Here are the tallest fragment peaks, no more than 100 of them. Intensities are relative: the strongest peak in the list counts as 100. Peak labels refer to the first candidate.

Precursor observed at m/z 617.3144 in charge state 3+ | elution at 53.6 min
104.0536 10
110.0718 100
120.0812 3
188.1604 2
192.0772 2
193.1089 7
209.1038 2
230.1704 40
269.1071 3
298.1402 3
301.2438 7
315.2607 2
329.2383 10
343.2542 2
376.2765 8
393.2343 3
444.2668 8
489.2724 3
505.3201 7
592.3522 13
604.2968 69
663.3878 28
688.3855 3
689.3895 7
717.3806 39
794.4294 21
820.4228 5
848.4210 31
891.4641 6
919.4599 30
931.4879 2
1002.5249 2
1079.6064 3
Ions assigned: 505.32 y2, 592.35 y3, 663.39 y4, 794.43 y5, 931.49 y6, 1002.52 y7, 329.24 b1, 489.27 b2, 604.30 b3, 717.38 b4, 848.42 b5, 919.46 b6, 301.24 a1, 689.39 a4, 820.42 a5, 891.46 a6, 209.10 int. AH, 269.11 int. HM, 104.05 immonium M, 110.07 immonium H, 230.17 tag ion
Interpretation: (+229.16)-VC(+57.02)DLMAHMASK(+229.16)E - 99%
Mods: a TMT 6/10/11-plex tag on the N-terminus, carbamidomethylation on C2 and a TMT 6/10/11-plex tag on K11 | Elemental formula: C72[13C]8H134N18[15N]2O23S3 | Calculated monoisotopic mass: 1848.9302 Da | Precursor mass error: -4.8 ppm | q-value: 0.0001 | Protein: Glyceraldehyde-3-phosphate dehydrogenase (gapdh, Q5XJ10) | Location: 322-333 | Taxon: Danio rerio

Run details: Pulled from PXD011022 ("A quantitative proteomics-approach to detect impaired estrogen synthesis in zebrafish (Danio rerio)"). Material from Danio rerio was analysed. The sample was digested using trypsin. Instrument used: Q Exactive.